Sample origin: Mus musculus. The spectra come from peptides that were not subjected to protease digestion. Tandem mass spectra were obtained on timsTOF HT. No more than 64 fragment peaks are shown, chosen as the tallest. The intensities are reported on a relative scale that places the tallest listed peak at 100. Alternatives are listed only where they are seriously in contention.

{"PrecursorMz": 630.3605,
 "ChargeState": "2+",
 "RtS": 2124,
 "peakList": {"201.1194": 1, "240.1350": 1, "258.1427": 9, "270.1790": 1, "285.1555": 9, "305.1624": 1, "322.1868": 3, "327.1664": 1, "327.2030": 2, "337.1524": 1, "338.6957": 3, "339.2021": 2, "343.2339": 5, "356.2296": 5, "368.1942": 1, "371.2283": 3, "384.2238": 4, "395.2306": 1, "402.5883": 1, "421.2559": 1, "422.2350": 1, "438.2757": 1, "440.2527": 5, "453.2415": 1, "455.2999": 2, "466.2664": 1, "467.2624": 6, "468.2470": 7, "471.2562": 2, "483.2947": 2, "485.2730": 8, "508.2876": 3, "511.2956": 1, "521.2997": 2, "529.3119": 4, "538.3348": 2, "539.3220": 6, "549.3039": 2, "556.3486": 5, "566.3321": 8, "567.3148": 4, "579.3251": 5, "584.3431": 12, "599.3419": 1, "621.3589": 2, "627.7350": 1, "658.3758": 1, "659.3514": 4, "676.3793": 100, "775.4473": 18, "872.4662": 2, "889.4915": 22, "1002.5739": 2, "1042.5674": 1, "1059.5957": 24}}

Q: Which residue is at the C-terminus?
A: Phenylalanine [F].

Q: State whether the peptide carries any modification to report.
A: No reportable modification.

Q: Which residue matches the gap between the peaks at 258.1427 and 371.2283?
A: The peaks are 113.0856 apart, matching leucine or isoleucine (L/I) with residue mass 113.0841.

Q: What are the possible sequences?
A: TVGLNVPASVRF (confidence 0.99)

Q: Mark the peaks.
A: y2 at 322.1868, y3 at 421.2559, y4 at 508.2876, y5 at 579.3251, y6 at 676.3793, y6++ at 338.6957, y7 at 775.4473, y8 at 889.4915, y9 at 1002.5739, y10 at 1059.5957, b3 at 258.1427, b4 at 371.2283, b5 at 485.2730, b6 at 584.3431, y2-NH3 at 305.1624, y6-NH3 at 659.3514, y8-NH3 at 872.4662, y10-NH3 at 1042.5674, y10-H2O++ at 521.2997, b3-H2O at 240.1350, b5-H2O at 467.2624, b5-NH3 at 468.2470, b6-H2O at 566.3321, b6-NH3 at 567.3148, a4 at 343.2339, a6 at 556.3486, p-H2O++ at 621.3589, internal VGL at 270.1790, internal GLN at 285.1555, internal LNV at 327.2030, internal VGLN at 384.2238, internal PASVR at 511.2956

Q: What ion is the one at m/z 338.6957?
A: That peak, m/z 338.6957, is y6++: the last 6 residues (PASVRF), charge 2+.

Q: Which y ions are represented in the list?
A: y2, y3, y4, y5, y6, y7, y8, y9 and y10.

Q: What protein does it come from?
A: Cytochrome b-c1 complex subunit Rieske, mitochondrial (Uqcrfs1, Q9CR68), residues 67 to 78.

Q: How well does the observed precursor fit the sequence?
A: The mass error is +2.4 ppm, as the calculated m/z is 630.3590.